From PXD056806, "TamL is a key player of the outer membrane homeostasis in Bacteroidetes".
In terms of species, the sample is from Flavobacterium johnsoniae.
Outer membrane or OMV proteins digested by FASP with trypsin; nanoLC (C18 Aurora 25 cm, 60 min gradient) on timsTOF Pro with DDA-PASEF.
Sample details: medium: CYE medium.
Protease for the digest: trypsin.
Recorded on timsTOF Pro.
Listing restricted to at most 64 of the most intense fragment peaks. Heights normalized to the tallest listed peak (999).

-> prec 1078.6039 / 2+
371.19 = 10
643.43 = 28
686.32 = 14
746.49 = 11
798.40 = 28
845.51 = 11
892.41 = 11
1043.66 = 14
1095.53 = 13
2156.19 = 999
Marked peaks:
643.43: y6
845.51: y8 +TT
1043.66: y10 +VV
798.40: b8
1095.53: b11-H2O
2156.19: parent
Best hit: LAGDAQELESVVVTTALGVKR
Estimated confidence: 0.60